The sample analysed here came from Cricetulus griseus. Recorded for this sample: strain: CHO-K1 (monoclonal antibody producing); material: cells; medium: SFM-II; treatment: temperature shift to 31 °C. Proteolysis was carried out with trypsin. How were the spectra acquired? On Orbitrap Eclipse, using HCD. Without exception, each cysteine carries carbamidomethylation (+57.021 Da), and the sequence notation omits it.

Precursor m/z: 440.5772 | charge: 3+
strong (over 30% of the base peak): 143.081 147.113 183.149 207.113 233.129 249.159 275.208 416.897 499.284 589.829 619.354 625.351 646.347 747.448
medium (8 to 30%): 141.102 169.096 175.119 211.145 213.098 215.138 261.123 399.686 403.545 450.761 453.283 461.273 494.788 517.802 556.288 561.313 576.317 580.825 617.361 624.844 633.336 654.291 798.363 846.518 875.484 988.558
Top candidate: APYLETEQLKK - 0.99
Modifications: none; Elemental formula: C60H98N14O19; Bonds covered: 6 of 10; Measured neutral mass: 1318.710 Da; Stretches of unproven order: E5-L9
Ion assignments: 141.102 a2, 147.113 y1, 169.096 b2, 275.208 y2, 416.897 y10+++, 494.788 y8++, 576.317 y9++, 624.844 y10++, 875.484 y7, 988.558 y8